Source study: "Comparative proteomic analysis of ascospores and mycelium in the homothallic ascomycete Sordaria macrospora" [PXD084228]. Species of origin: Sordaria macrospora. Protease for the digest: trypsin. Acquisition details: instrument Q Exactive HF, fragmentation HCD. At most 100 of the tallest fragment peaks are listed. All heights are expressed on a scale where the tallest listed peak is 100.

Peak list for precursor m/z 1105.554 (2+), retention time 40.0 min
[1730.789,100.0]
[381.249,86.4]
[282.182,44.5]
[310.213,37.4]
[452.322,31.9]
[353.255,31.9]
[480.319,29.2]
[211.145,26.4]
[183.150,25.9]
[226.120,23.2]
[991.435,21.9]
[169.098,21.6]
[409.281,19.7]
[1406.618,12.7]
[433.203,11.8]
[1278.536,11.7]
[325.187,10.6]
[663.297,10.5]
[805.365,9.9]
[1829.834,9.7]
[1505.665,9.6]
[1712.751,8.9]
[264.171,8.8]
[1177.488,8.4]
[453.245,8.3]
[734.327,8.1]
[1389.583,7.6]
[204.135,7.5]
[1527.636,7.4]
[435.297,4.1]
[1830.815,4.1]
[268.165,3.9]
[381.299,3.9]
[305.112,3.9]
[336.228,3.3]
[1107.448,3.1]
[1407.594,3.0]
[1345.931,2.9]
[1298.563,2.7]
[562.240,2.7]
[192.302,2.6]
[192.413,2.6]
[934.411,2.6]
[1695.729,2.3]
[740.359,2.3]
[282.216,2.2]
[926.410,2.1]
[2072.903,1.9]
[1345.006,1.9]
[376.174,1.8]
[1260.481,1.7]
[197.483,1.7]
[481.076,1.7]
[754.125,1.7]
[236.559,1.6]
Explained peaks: y18 at 1730.789, b4 at 381.249, b3 at 282.182, internal-PIV at 310.213, a5 at 452.322, a4 at 353.255, b5 at 480.319, internal-PI at 211.145, internal-PI-CO at 183.150, internal-PQ at 226.120, y11 at 991.435, b2 at 169.098, internal-PIVV at 409.281, y15 at 1406.618, y5 at 433.203, y14 at 1278.536, internal-VPQ at 325.187, y7 at 663.297, y9 at 805.365, y19 at 1829.834, y16 at 1505.665, y18-H2O at 1712.751, b3-H2O at 264.171, y13 at 1177.488, internal-PQVQ at 453.245, y8 at 734.327, y15-NH3 at 1389.583, y2 at 204.135, y6 at 562.240, y10 at 934.411
Suggested sequence: APIVVPQVQTADGEAATEGGDGK
Estimated confidence: 99%
Modified residues: none
Calculated monoisotopic mass: 2209.0863 Da
Bond coverage: 16 of 22
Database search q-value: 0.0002
Species: Sordaria macrospora
Observed mass: 2209.093 Da